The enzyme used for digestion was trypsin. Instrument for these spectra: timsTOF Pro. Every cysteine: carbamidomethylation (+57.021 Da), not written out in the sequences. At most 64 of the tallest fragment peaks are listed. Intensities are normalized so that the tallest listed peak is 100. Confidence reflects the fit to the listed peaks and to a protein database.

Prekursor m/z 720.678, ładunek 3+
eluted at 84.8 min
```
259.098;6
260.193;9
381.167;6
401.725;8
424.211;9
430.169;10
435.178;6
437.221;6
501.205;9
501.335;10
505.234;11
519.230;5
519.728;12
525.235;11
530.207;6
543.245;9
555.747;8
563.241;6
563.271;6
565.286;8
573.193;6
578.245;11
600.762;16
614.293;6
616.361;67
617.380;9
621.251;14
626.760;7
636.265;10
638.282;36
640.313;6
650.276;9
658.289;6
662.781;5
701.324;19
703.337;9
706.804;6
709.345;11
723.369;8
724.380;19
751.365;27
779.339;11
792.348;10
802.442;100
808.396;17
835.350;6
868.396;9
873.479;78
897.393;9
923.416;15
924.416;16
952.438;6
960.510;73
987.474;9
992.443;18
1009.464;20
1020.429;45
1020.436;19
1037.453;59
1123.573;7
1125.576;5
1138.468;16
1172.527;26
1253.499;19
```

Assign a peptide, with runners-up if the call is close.
WAGHWLGDNYSAWDQLLK
Est. probability: 99%

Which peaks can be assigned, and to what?
- 260.193: y(2)
- 381.167: internal GHW
- 401.725: y(6)++
- 430.169: internal WDQ
- 501.205: internal AWDQ
- 501.335: y(4)
- 519.230: b(9)++
- 600.762: b(10)++
- 616.361: y(5)
- 638.282: b(5)
- 723.369: a(6)
- 751.365: b(6)
- 802.442: y(6)
- 873.479: y(7)
- 923.416: b(8)
- 924.416: b(8) isotope
- 960.510: y(8)
- 987.474: y(17)++
- 1009.464: a(9)
- 1020.429: b(9)-NH3
- 1037.453: b(9)
- 1123.573: y(9)